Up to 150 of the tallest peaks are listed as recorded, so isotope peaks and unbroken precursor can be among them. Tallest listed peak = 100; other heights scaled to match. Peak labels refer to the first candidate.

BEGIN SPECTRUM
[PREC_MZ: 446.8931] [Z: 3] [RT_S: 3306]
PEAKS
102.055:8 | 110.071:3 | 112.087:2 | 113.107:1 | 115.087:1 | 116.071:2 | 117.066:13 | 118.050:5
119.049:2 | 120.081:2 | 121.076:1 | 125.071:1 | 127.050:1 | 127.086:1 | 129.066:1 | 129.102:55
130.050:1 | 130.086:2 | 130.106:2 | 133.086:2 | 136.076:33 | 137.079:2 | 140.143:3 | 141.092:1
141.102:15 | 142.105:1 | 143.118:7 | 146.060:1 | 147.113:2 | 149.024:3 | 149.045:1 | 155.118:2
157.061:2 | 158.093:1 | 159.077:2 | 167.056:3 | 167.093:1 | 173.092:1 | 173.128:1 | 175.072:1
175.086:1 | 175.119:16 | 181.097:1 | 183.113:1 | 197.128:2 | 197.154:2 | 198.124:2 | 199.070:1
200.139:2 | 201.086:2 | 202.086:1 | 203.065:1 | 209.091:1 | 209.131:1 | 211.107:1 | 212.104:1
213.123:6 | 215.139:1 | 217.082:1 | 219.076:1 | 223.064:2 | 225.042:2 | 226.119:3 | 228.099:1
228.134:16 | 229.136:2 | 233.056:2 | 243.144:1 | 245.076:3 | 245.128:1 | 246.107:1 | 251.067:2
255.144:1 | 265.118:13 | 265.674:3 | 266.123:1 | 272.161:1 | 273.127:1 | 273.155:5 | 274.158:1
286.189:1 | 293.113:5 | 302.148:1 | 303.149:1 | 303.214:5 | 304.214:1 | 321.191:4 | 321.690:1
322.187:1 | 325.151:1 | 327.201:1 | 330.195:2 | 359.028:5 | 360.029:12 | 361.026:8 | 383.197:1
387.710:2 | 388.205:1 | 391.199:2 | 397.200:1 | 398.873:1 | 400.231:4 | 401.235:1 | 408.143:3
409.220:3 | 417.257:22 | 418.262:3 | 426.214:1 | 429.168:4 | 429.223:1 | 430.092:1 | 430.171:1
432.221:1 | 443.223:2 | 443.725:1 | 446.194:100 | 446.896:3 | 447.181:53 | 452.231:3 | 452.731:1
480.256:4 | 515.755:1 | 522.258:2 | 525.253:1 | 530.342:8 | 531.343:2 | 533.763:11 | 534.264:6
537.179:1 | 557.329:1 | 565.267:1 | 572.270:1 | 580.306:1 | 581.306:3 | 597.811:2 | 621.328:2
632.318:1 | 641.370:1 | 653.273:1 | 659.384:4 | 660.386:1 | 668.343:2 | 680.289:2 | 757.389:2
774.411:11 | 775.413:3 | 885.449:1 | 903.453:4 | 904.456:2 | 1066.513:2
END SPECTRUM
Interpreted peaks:
immonium E 102.06
immonium R-NH3 112.09
a(1) 117.07
immonium Y 136.08
immonium Y M+1 137.08
y(1)-NH3 158.09
y(1) 175.12
y(3)^2 209.13
b(2)-H2O 255.14
y(4)^2 265.67
b(2) 273.16
b(2) M+1 274.16
y(2)-NH3 286.19
y(2) 303.21
y(5)-H2O^2 321.19
y(5)-H2O^2 M+1 321.69
y(5)^2 330.20
y(6)^2 387.71
y(9)^3 398.87
y(3)-NH3 400.23
y(3)-NH3 M+1 401.24
int. YED 408.14
y(3) 417.26
y(3) M+1 418.26
y(7)-H2O^2 443.22
y(7)-H2O^2 M+1 443.73
precursor^3 446.90
y(7)^2 452.23
y(7)^2 M+1 452.73
y(8)-NH3^2 525.25
y(4) 530.34
y(4) M+1 531.34
y(8)^2 533.76
y(8)^2 M+1 534.26
int. YEDE 537.18
b(4) 565.27
y(9)^2 597.81
y(5)-H2O 641.37
y(5) 659.38
y(5) M+1 660.39
b(5) 680.29
y(6)-NH3 757.39
y(6) 774.41
y(6) M+1 775.41
y(7)-H2O 885.45
y(7) 903.45
y(7) M+1 904.46
y(8) 1066.51
Leading candidate: [Carbamidomethyl]-SKYEDEINKR
ID confidence: 0.90
Competing matches: -
Modifications: carbamidomethylation on the N-terminus | Molecular formula: C56H91N17O21 | Calculated monoisotopic mass: 1337.6575 Da | Precursor mass error: -0.1 ppm | Explained intensity: 33% | Cleavages seen: 9 of 9 | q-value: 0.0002 | From protein: Keratin, type II cytoskeletal 1b (KRT77, Q7Z794) | Position in protein: 252-261 | Observed mass: 1337.657 Da | Order taken from the database: none

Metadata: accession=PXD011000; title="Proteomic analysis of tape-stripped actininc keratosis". The sample was obtained from Homo sapiens. Tape-stripped stratum corneum; RapiGest extraction with sonication and heating, TCEP reduction, iodoacetamide alkylation, trypsin digestion, Oasis HLB desalting; label-free LC-MS/MS on Q Exactive. Recorded for this sample: material: skin stratum corneum (tape strip); clinical group: normal skin. The proteins underwent trypsin digestion. The spectra come from Q Exactive, and fragmentation was by HCD.